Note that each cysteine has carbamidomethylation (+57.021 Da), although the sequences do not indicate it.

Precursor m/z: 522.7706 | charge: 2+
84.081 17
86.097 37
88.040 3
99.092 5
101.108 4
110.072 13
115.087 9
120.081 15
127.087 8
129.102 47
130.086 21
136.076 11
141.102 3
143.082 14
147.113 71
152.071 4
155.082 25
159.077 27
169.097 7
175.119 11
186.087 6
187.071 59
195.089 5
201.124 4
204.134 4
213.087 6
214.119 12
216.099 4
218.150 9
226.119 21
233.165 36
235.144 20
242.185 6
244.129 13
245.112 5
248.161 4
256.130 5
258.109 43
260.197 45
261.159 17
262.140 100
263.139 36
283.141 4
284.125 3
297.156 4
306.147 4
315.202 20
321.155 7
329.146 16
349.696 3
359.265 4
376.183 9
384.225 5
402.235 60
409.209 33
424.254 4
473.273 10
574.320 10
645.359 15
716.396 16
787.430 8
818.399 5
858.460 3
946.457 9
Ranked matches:
- DAAAAATAPGTK (prob. 0.99)
Modified residues: none; Molecular formula: C43H73N13O17; Calculated mass: 1043.5247 Da; Precursor error: +1.8 ppm; Protein: Probable glutamine--tRNA ligase (qars-1, O62431); Species: Caenorhabditis elegans; Observed mass: 1043.527 Da; Stretches of unproven order: D1-A2, P9-G10
Peak annotations:
mz,ion
84.081,immonium K-NH3
88.040,a1
101.108,immonium K
129.102,y1-H2O
130.086,y1-NH3
147.113,y1
159.077,a2
187.071,b2
214.119,int. AAA
226.119,int. APG
244.129,int. AAT
248.161,y2
256.130,int. PGT
258.109,b3
329.146,b4
349.696,y8-H2O^2
384.225,y4-H2O
402.235,y4
473.273,y5
574.320,y6
645.359,y7
716.396,y8
787.430,y9
858.460,y10

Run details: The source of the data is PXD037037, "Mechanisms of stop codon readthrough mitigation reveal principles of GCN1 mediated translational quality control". Species in the dataset: Caenorhabditis elegans and Homo sapiens. Enzymatic digestion was performed using trypsin. Instrument = Q Exactive HF; fragmentation = HCD.